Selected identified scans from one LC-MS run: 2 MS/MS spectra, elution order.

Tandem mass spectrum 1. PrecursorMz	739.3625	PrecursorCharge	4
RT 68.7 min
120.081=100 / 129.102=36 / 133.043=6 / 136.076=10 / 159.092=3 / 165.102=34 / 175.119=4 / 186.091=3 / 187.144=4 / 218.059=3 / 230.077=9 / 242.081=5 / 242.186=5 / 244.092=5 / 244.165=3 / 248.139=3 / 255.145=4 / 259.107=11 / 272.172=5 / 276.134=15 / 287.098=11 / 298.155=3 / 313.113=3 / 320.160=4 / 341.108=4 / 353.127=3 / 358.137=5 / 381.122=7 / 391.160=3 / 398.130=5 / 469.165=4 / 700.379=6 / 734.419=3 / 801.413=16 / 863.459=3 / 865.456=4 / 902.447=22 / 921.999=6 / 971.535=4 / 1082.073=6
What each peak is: 120.081 = immonium F, 902.447 = y8, 801.413 = y14^2, 276.134 = b2, 287.098 = int(DNG), 259.107 = b2-NH3, 136.076 = immonium Y, 230.077 = int(DN), 381.122 = int(C[+57.0215]GY), 921.999 = y16^2, 133.043 = immonium C(cam), 700.379 = int(PAFLRD), 272.172 = y2, 244.092 = int(QD), 242.186 = int(LK), 358.137 = int(QDN), 255.145 = y2-NH3, 175.119 = y1, 971.535 = y17^2, 320.160 = int(GYV), 865.456 = y15^2, 218.059 = int(C[+57.0215]G), 391.160 = b3, 248.139 = a2
What it could be:
1) FQDNGAC[+57.0215]GYVLKPAFLRDPNGTFNPR (confidence 90%)
Modified residues: carbamidomethylation on C7 | Formula: C132H196N38O38S | Monoisotopic mass: 2953.4293 Da | Cleavages seen: 9 of 25 | Species: Homo sapiens

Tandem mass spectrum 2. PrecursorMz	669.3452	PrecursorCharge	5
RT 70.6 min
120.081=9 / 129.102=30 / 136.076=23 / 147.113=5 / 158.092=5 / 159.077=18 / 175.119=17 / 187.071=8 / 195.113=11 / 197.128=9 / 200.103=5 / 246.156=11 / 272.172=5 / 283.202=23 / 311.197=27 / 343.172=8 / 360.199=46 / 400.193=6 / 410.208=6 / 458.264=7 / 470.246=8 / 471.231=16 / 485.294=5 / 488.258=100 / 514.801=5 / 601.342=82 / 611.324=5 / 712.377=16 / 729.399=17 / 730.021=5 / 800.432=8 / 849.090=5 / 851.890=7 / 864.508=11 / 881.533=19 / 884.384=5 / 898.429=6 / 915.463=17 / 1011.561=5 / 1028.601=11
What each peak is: 488.258 = y4, 601.342 = y5, 360.199 = y3, 136.076 = immonium Y, 159.077 = int(SA), 175.119 = y1, 915.463 = y8, 729.399 = y6, 471.231 = y4-NH3, 712.377 = y6-NH3, 246.156 = y2, 800.432 = y7, 470.246 = y4-H2O, 343.172 = y3-NH3, 187.071 = int(DA), 851.890 = b14^2, 400.193 = b4, 898.429 = y8-NH3, 884.384 = b8, 200.103 = int(AQ), 158.092 = y1-NH3
What it could be:
1) AGRDYSAYYRQIEELRSQIKDAQLQNAR (confidence 90%)
Modified residues: none | Formula: C143H228N46O47 | Monoisotopic mass: 3341.6865 Da | Cleavages seen: 11 of 27 | Species: Homo sapiens

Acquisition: Source organism: Homo sapiens. Conditions of this sample: clinical group: histologically normal; time: adult; material: rectum; extract: basic reversed-phase peptide fractionation; method: basic reversed-phase fractionation, LTQ Orbitrap Elite; fraction: 01. Digestion was done with trypsin. Fragmented using HCD.